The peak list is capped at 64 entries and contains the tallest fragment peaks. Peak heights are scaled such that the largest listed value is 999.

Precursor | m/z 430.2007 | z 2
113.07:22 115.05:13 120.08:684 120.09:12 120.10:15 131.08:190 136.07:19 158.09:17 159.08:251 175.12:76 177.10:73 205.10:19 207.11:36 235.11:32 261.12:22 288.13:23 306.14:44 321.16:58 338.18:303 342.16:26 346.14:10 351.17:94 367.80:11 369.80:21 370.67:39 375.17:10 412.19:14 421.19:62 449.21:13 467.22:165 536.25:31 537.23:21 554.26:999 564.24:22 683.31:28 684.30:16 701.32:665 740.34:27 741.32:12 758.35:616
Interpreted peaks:
554.26,y4
120.08,imm F
701.32,y5
758.35,y6
338.18,y2
159.08,b2
131.08,a2
467.22,y3
351.17,y5²⁺
175.12,y1
177.10,internal GF-CO
421.19,parent-H2O²⁺
321.16,y2-NH3
306.14,b3
370.67,y6-H2O²⁺
207.11,internal FS-CO
235.11,internal FS
536.25,y4-H2O
683.31,y5-H2O
740.34,y6-H2O
342.16,y5-H2O²⁺
288.13,b3-H2O
537.23,y4-NH3
136.07,imm Y
205.10,internal GF
158.09,y1-NH3
684.30,y5-NH3
449.21,y3-H2O
741.32,y6-NH3
375.17,b4-H2O
Interpretation: TGFSEYR [99%]
Precursor mass error: -0.4 ppm | Backbone bonds with an ion: 6 of 6 | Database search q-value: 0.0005 | Neutral mass: 858.387 Da | Residues whose order the peaks leave open: none

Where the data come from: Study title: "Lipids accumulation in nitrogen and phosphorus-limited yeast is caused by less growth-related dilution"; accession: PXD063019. The study's record names Yarrowia lipolytica and Rhodotorula toruloides. The sample: strain: IFO0880; material: cells; method: label-free data-dependent acquisition, Orbitrap Fusion Lumos. Proteins were digested with trypsin. Fragmentation | HCD.